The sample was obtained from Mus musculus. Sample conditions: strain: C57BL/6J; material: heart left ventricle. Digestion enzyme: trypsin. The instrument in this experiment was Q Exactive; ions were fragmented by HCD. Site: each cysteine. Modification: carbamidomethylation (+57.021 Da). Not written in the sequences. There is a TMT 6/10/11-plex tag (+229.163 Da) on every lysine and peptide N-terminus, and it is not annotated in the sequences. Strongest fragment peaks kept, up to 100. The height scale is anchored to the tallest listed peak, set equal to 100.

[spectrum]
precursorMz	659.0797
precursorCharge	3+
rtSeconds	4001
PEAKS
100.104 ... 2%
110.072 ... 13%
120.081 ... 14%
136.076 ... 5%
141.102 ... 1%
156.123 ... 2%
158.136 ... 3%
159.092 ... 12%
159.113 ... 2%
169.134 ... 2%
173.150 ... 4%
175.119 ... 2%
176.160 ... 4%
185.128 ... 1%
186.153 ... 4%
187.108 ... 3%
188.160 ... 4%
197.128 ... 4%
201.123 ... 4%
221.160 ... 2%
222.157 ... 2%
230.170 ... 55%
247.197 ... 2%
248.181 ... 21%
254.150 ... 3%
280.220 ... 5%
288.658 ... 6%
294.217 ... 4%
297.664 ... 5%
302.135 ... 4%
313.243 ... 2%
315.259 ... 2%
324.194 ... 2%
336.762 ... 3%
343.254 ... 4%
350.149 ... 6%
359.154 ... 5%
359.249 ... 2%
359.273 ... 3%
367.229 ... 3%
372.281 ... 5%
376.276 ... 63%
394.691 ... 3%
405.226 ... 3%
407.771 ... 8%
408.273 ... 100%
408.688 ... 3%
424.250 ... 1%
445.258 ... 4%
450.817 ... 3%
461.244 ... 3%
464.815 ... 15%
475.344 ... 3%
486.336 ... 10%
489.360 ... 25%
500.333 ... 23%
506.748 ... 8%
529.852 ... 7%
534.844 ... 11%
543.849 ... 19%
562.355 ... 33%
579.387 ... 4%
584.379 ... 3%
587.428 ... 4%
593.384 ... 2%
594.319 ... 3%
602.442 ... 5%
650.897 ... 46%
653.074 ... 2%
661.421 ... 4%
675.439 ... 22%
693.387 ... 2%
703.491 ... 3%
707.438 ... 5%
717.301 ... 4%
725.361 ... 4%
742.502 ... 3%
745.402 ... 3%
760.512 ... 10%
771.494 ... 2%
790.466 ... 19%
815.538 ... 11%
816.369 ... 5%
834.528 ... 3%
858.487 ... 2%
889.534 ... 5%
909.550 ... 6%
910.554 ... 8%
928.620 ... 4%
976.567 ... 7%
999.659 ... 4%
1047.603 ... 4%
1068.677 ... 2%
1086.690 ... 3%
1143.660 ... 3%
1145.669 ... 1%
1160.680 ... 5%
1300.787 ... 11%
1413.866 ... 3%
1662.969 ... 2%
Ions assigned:
408.273	b3 2+
376.276	y1
230.170	cleaved tag
650.897	b8 2+
562.355	y2
500.333	b5 2+
675.439	y3
790.466	y4
543.849	b6 2+
464.815	b4 2+
159.092	Imm-W
815.538	b3
534.844	b6-H2O 2+
1300.787	b8
976.567	y6
889.534	y5
707.438	b9 2+
1160.680	y8
587.428	b1
294.217	b1 2+
1047.603	y7
928.620	b4
302.135	internal-SVD
999.659	b5
584.379	b7-H2O 2+
1143.660	y8-NH3
1086.690	b6
1413.866	b9
187.108	internal-SV
653.074	precursor-H2O 3+
359.249	y1-NH3
593.384	b7 2+
1068.677	b6-H2O
159.113	internal-SV-CO
185.128	internal-LA
Putative peptide: KLDLASVDLWK [very strong]
Mods: only the fixed ones; Molecular formula: C84[13C]12H158N17[15N]3O23; Theoretical neutral mass: 1974.2122 Da; Precursor mass error: +2.5 ppm; Bonds covered: 9 of 10; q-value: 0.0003; Measured neutral mass: 1974.217 Da; Stretches of unproven order: L2-D3